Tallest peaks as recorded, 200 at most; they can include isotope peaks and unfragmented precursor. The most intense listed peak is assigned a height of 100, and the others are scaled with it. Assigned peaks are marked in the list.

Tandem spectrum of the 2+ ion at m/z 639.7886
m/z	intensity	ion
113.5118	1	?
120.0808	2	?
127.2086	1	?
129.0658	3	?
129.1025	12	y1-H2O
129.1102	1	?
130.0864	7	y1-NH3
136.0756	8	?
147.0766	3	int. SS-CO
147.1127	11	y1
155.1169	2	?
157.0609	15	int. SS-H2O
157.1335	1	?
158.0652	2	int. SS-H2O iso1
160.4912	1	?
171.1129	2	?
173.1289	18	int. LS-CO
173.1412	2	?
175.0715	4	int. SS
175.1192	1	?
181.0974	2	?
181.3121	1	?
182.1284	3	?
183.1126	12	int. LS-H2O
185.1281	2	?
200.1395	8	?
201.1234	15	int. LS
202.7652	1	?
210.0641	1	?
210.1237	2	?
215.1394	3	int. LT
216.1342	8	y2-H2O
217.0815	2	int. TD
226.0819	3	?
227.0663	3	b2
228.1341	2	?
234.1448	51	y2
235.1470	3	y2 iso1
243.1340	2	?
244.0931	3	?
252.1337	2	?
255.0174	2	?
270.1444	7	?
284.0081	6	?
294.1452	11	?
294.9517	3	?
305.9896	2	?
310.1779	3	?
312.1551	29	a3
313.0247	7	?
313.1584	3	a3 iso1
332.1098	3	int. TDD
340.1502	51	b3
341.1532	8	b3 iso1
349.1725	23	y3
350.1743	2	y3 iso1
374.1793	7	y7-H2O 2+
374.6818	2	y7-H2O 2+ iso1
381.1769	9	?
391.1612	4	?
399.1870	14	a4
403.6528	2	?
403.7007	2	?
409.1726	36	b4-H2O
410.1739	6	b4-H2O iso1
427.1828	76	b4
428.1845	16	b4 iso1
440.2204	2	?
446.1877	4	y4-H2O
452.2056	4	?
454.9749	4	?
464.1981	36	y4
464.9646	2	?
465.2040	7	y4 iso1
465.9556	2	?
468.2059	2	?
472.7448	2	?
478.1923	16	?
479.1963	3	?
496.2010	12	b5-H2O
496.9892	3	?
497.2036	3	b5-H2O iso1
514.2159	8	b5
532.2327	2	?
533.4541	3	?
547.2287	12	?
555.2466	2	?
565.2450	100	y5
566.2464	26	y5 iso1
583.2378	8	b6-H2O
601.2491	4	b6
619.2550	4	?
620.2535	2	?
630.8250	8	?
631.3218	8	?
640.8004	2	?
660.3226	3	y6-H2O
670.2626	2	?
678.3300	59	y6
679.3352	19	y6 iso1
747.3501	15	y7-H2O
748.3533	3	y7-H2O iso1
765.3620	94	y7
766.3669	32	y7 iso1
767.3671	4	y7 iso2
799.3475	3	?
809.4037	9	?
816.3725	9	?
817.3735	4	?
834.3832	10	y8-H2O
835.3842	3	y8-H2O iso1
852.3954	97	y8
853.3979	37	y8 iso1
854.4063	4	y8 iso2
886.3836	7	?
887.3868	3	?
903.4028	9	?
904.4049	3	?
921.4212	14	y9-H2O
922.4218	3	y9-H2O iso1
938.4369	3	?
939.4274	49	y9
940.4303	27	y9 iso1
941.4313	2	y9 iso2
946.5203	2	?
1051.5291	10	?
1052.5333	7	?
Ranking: {"[Gln->pyro-Glu]-QDLSSSLTDDSK": "99%"}
PTMs: cyclisation to pyroglutamate on the N-terminus; Formula: C51H83N13O25; Observed mass: 1277.563 Da; Residues whose order the peaks leave open: Q1-D2

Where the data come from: The sample under study is from Homo sapiens. The digesting enzyme was trypsin. Acquired with HCD fragmentation.